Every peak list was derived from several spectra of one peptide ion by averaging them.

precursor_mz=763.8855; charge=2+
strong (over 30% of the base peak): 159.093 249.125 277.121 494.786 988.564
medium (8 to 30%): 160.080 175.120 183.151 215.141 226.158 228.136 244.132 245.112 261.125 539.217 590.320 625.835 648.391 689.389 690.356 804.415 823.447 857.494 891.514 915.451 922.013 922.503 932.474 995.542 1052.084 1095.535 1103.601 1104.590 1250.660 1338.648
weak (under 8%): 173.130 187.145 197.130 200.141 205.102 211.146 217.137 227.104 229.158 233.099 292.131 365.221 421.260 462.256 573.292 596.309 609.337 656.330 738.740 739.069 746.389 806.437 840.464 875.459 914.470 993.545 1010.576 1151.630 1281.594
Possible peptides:
1. FEFDPKDNLFVR (0.99)
Mods: none
Monoisotopic mass: 1525.7565 Da
Order not fixed by the main ion series: K6-D7, N8-L9, F10-V11
Annotation:
- 988.56: y(8)
- 494.79: y(8)^2
- 277.12: b(2)
- 249.13: a(2)
- 175.12: y(1)
- 244.13: int KD
- 625.84: y(10)^2
- 648.39: y(5)
- 539.22: b(4)
- 1250.66: y(10)
- 1103.60: y(9)
- 226.16: int PK
- 891.51: y(7)
- 228.14: int NL
- 690.36: y(11)^2
- 1104.59: y(9) M+1
- 421.26: y(3)
- 200.14: int NL-CO
- 746.39: y(6)-NH3

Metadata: The sample is from Escherichia coli. Ion dissociation was performed by HCD.